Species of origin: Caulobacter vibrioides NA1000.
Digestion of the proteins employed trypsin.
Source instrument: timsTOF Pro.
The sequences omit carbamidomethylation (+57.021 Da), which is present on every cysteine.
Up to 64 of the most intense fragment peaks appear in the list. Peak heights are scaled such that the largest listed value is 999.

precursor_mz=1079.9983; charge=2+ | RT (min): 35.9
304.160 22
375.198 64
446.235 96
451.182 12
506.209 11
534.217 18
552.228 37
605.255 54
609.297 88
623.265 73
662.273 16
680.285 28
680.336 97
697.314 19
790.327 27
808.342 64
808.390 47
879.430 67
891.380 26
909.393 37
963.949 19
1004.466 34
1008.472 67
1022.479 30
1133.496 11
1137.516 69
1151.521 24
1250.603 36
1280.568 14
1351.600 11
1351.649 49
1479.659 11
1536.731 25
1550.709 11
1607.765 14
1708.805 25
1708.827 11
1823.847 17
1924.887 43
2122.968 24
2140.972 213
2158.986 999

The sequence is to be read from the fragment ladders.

A neutral mass of 2157.982 Da follows from the precursor at m/z 1079.9983 with charge 2+.

y series, read from the C-terminus, starting from water plus a proton (19.018):
y2 304.160: +285.142 = tentatively E + R, or V + W, order unknown
y3 375.198: +71.038 = A
y4 446.235: +71.037 = A
y5 609.297: +163.062 = Y
y6 680.336: +71.039 = A
y7 808.390: +128.054 = Q
y8 879.430: +71.040 = A
y9 1008.472: +129.042 = E
y10 1137.516: +129.044 = E
y11 1250.603: +113.087 = L/I
y12 1351.649: +101.046 = T
y14 1536.731: +185.082 = tentatively A + N, or G + Q, order unknown
y15 1607.765: +71.034 = A
y16 1708.805: +101.040 = T
y17 1823.847: +115.042 = D
y18 1924.887: +101.040 = T
From the final y ion to the whole peptide (MH+): 234.10 = tentatively A + Y, or F + S, or H + P, order unknown

The b ions, taken from the N-terminus, build up from a proton (1.007):
b 451.182: +450.175 = residues left unassigned
b 552.228: +101.046 = T
b 623.265: +71.037 = A
b 680.285: +57.020 = G
b 808.342: +128.057 = Q
b 909.393: +101.051 = T
b 1022.479: +113.086 = L/I
b 1151.521: +129.042 = E
b 1280.568: +129.047 = E
b 1351.600: +71.032 = A
b 1479.659: +128.059 = Q
b 1550.709: +71.050 = A

So far the sequence reads {234.10}TDTAGQTLEEAQAYAA{285.142}, with masses in place of the unread parts. L = Leu or Ile.

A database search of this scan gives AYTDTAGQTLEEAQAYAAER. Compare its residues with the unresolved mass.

The gap of 234.10 is AY, calculated 234.100.
The gap of 285.142 is ER, calculated 285.144.
The peptide's calculated mass is 2157.981 Da.

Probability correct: 99%
Annotation: y2 at 304.160, y3 at 375.198, y4 at 446.235, y5 at 609.297, y6 at 680.336, y7 at 808.390, y8 at 879.430, y9 at 1008.472, y10 at 1137.516, y11 at 1250.603, y12 at 1351.649, y14 at 1536.731, y15 at 1607.765, y16 at 1708.805, y17 at 1823.847, y18 at 1924.887, b4 at 451.182, b5 at 552.228, b6 at 623.265, b7 at 680.285, b8 at 808.342, b9 at 909.393, b10 at 1022.479, b11 at 1151.521, b12 at 1280.568, b13 at 1351.600, b14 at 1479.659, b15 at 1550.709, b5-18 at 534.217, b6-18 at 605.255, b7-18 at 662.273, b9-18 at 891.380, b10-18 at 1004.466, parent at 2158.986